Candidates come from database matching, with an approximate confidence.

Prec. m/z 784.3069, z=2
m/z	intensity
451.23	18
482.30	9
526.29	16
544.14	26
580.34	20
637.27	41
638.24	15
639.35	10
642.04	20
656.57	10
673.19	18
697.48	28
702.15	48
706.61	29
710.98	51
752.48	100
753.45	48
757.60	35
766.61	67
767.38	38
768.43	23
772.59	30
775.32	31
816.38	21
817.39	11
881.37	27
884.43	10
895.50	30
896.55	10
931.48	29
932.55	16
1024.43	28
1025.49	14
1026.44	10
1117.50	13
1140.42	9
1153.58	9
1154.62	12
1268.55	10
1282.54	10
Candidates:
* GVEEEEE(me)DGEM(ox)RE | fair
* GVEEEE(me)EDGEM(ox)RE | speculative
Taxon: Homo sapiens | Neutral mass: 1566.599 Da
Explained peaks under the best match:
mz,ion
451.23,y3
526.29,b5-H2O
544.14,b5
580.34,y4
637.27,y5
638.24,y5 isotope
642.04,y10(2+)
673.19,b6
706.61,y11(2+)
710.98,b12(2+)
752.48,y6
753.45,y6 isotope
775.32,p-H2O(2+)
816.38,b7
817.39,b7 isotope
895.50,y7
896.55,y7 isotope
931.48,b8
932.55,b8 isotope
1024.43,y8
1025.49,y8 isotope
1117.50,b10
1153.58,y9
1282.54,y10

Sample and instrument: Species: Homo sapiens. Sample details: strain: MCF-7; material: cells; extract: immunoprecipitate, in-gel trypsin digest. Protein digestion was performed with trypsin. Fragment m/z values are accurate only to about 0.5.